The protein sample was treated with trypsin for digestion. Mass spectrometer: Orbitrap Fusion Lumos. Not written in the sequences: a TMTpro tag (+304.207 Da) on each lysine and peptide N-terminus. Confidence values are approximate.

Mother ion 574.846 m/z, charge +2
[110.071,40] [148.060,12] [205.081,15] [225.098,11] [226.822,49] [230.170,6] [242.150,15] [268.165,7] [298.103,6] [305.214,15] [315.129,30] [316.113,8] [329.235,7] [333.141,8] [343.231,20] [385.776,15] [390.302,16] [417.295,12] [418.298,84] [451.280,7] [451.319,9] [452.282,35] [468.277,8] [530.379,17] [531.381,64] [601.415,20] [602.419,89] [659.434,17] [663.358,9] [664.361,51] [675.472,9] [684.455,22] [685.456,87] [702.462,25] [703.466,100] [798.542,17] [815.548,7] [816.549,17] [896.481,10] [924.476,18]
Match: IIATLQGE (firm)
Modifications: only the fixed ones | Elemental formula: C45[13C]7H90N10[15N]2O16 | Bond coverage: 7 of 7 | Neutral mass: 1147.677 Da
Labelled peaks:
703.47,b4
602.42,b3
685.46,b4-18
418.30,b1
531.38,b2
315.13,y3-18
798.54,b5-18
816.55,b5
390.30,a1
305.21,whole tag
242.15,int LQ
205.08,y2
148.06,y1
675.47,a4
333.14,y3
316.11,y3-17